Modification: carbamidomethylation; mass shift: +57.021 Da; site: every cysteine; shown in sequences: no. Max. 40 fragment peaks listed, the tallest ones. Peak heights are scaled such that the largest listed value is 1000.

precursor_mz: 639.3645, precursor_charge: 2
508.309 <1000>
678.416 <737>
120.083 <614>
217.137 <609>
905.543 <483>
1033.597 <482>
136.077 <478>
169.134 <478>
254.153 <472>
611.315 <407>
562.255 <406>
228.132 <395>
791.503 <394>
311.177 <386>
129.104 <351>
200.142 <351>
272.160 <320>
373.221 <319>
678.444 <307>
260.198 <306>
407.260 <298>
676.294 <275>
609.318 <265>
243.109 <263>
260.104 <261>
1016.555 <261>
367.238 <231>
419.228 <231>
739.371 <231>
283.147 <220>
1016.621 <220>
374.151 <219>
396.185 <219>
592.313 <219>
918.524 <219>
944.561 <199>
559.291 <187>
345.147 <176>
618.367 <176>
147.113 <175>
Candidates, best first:
* IMQNIGITFIK	secure
Modifications: none | Formula: C59H100N14O15S | Share of listed intensity explained: 42% | Cleavages seen: 8 of 10 | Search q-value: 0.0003 | Protein match: Intraflagellar transport protein 88 homolog (Ift88, Q61371) | Position in protein: 273-283
Ion assignments: y1 = 147.113, y2 = 260.198, y3 = 407.260, y4 = 508.309, y6 = 678.416, y7 = 791.503, y8 = 905.543, y9 = 1033.597, a2 = 217.137, int GIT = 272.160, int MQN = 374.151, int GITF = 419.228, imm F = 120.083

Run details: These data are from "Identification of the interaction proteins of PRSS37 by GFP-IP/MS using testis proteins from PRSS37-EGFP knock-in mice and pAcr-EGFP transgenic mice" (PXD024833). The sample originates from Mus musculus. Sample details: material: testis; genotype: pAcr-EGFP transgenic; extract: anti-GFP immunoprecipitation. For digestion, trypsin was used. Spectra from TripleTOF 5600.